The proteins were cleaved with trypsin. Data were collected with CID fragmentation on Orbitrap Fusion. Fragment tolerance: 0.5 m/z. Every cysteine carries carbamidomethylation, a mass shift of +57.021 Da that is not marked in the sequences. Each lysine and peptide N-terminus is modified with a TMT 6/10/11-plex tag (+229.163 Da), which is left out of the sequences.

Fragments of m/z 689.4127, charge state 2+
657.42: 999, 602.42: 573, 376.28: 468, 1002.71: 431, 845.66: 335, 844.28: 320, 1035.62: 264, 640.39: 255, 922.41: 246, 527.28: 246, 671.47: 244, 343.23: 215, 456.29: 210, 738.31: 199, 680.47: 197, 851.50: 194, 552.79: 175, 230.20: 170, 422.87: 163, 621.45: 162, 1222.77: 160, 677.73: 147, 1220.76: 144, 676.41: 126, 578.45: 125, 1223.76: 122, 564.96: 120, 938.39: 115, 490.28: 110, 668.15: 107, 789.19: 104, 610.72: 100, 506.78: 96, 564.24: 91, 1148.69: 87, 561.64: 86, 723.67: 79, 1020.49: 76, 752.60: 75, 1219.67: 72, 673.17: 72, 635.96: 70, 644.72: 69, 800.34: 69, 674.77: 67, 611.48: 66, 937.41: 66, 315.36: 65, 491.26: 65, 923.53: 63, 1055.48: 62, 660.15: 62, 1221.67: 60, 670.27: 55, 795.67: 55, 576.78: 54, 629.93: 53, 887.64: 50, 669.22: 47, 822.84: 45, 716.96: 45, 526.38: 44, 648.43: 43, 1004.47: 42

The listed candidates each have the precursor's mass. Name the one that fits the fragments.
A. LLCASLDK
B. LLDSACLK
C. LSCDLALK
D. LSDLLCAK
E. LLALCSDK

(E)
Matched ions (b and y): 8 for A, 6 for B, 5 for C, 4 for D and 14 for E.

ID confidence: secure
Fragment ions:
a1: 315.36
b1: 343.23
y1: 376.28
b2: 456.29
b3: 527.28
y3: 578.45
b4: 640.39
precursor-H2O 2+: 680.47
y4: 738.31
b5: 800.34
y5: 851.50
b6: 887.64
y6: 922.41
y6 13C: 923.53
b7: 1002.71
y7: 1035.62